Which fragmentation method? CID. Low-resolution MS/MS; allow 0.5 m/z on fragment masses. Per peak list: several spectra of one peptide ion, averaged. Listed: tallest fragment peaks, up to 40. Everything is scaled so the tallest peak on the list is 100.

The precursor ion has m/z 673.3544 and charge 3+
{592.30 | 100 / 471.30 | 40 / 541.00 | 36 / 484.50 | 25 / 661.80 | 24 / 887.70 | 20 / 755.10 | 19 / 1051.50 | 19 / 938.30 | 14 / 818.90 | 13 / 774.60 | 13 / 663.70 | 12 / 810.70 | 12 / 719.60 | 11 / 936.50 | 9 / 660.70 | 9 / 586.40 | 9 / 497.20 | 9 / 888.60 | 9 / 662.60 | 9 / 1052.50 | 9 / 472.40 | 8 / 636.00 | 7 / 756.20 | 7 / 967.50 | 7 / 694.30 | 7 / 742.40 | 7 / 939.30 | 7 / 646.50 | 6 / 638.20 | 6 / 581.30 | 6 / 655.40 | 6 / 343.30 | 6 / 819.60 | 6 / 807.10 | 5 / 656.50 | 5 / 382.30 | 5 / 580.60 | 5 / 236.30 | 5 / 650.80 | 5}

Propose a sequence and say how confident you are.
{"LMHQALEDLPQGVDPARK": "99%"}

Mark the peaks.
236.30,y4++
343.30,y6++
382.30,b3+
471.30,y4+
472.40,y4+ isotope
484.50,y9++
541.00,y10++
581.30,b5+
586.40,y5+
592.30,y16+++
694.30,b6+
719.60,y13++
742.40,y7+
755.10,y14++
774.60,b14++
818.90,y15++
887.70,y16++
936.50,b17++
938.30,b8+
939.30,b8+ isotope
967.50,y9+
1051.50,b9+
1052.50,b9+ isotope

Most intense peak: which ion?
The peak at m/z 592.30 is the ion y16+++, which here means the last 16 residues (HQALEDLPQGVDPARK), charge 3+.

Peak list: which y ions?
y4, y5, y6, y7, y9, y10, y13, y14, y15 and y16.

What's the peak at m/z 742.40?
The peak at m/z 742.40 is the ion y7+, which here means the last 7 residues (GVDPARK), charge 1+.